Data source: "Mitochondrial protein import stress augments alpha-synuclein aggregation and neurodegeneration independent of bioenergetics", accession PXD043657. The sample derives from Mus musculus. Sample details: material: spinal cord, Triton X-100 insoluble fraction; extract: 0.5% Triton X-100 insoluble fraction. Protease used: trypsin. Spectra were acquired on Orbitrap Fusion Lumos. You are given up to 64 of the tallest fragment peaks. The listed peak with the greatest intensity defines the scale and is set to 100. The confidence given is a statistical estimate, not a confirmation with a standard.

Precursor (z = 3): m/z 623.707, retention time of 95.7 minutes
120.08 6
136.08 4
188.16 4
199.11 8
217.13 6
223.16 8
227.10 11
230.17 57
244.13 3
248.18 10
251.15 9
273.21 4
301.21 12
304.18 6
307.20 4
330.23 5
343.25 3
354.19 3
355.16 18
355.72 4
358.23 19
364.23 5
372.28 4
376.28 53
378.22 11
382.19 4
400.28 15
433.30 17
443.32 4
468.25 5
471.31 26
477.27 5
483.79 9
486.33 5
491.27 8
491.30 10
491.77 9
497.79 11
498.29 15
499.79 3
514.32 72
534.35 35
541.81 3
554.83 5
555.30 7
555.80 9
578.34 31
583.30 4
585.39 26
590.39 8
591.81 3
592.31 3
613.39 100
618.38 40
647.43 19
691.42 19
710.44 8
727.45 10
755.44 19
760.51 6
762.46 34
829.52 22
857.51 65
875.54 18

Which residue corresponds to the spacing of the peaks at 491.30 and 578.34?
Observed 87.04, residue mass 87.03, matched to serine (S).

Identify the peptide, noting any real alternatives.
[TMT6plex]-AVNVPFHLALSDK[TMT6plex]
Confidence: very high

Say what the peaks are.
immonium F (120.08), int. HL-28 (223.16), whole tag (230.17), int. HL (251.15), a1 (273.21), b1 (301.21), a2 (372.28), y1 (376.28), int. PFH (382.19), b2 (400.28), a3 (486.33), y2 (491.30), b7^2 (497.79), y7-17^2 (498.29), b3 (514.32), y3 (578.34), a4 (585.39), b4 (613.39), y4 (691.42), b5 (710.44), y5 (762.46), a6 (829.52), b6 (857.51), y6 (875.54)

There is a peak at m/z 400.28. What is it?
The ion b2 accounts for m/z 400.28: the first 2 residues (AV), charge 1+.